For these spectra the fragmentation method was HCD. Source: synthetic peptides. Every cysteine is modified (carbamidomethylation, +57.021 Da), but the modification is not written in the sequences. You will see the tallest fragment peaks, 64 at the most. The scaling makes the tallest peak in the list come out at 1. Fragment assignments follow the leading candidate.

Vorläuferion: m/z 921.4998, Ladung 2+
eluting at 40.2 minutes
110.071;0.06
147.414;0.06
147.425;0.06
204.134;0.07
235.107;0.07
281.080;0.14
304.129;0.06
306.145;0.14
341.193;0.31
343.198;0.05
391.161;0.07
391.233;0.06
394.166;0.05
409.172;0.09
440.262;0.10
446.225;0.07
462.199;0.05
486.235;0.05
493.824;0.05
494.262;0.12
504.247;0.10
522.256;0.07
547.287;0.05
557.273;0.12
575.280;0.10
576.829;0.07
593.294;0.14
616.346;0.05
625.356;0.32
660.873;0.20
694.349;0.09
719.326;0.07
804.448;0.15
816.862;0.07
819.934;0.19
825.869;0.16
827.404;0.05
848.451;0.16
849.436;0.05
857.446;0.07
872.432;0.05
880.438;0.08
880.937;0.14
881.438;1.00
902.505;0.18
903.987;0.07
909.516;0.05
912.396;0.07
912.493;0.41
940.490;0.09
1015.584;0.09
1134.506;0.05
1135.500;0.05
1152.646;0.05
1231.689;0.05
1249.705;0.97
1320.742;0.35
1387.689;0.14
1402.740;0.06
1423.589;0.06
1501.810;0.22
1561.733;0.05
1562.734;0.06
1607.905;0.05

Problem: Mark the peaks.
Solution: 204.134 (y2); 341.193 (y3); 440.262 (y4); 902.505 (y8); 1015.584 (y9); 1152.646 (y10); 576.829 (y10++); 1249.705 (y11); 625.356 (y11++); 1320.742 (y12); 660.873 (y12++); 1607.905 (y15); 804.448 (y15++); 235.107 (b2); 409.172 (b4); 522.256 (b5); 593.294 (b6); 827.404 (b8); 940.490 (b9); 1402.740 (b13); 1501.810 (b14); 819.934 (b15++); 848.451 (b16++); 1231.689 (y11-H2O); 616.346 (y11-H2O++); 304.129 (b3-H2O); 391.161 (b4-H2O); 504.247 (b5-H2O); 575.280 (b6-H2O); 494.262 (a5); 912.493 (precursor-H2O++); 110.071 (imm H)

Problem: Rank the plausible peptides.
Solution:
1) FSSSIAPHITTFLVHGK, 0.99

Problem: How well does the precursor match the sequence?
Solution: Compared with the calculated m/z (921.4991), the error amounts to +0.8 ppm.

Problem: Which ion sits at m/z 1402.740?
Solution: m/z 1402.740 is due to b13, that is, the first 13 residues (FSSSIAPHITTFL), charge 1+.

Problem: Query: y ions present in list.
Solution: y2, y3, y4, y8, y9, y10, y11, y12 and y15.